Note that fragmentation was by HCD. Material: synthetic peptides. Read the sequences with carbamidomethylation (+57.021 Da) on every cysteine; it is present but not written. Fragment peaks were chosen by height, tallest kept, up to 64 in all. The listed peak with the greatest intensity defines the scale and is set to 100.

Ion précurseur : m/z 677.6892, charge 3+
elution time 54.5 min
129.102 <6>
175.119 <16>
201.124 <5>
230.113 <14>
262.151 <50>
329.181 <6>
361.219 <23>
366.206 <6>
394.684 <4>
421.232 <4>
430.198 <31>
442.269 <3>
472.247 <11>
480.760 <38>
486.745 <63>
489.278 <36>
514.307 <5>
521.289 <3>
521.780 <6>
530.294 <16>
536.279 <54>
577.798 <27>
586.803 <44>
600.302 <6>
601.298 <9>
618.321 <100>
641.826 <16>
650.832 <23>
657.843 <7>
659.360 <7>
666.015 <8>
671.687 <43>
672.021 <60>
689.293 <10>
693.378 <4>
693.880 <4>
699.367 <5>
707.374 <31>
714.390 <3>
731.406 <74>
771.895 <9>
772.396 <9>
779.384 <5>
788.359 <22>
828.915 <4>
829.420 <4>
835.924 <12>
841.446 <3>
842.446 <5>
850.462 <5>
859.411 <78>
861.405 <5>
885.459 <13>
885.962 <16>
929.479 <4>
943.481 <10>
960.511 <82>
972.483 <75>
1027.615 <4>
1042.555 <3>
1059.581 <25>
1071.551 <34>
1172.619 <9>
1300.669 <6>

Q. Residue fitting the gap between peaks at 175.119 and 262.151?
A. Delta = 87.032; match: serine (S) (residue mass 87.032).

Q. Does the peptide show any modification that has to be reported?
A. None.

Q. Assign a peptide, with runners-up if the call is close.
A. KDCGDLVAIVTQLEQVSR
Estimated confidence: 99%

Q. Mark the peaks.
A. 175.12: y1, 262.15: y2, 361.22: y3, 489.28: y4, 618.32: y5, 731.41: y6, 366.21: y6++, 960.51: y8, 480.76: y8++, 1059.58: y9, 530.29: y9++, 689.29: b6, 788.36: b7, 394.68: b7++, 972.48: b9, 486.75: b9++, 1071.55: b10, 536.28: b10++, 586.80: b11++, 1300.67: b12, 650.83: b12++, 707.37: b13++, 771.90: b14++, 835.92: b15++, 885.46: b16++, 472.25: y4-NH3, 601.30: y5-NH3, 841.45: y7-H2O, 421.23: y7-H2O++, 943.48: y8-NH3, 1042.56: y9-NH3, 521.29: y9-H2O++, 521.78: y9-NH3++, 885.96: y16-NH3++, 577.80: b11-H2O++, 641.83: b12-H2O++, 671.69: parent-H2O+++, 672.02: parent-NH3+++, 201.12: VT internal, 230.11: TQ internal, 329.18: VTQ internal, 442.27: IVTQ internal, 772.40: b14++ 13C

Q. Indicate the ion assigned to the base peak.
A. The ion y5 accounts for m/z 618.321: the last 5 residues (EQVSR), charge 1+.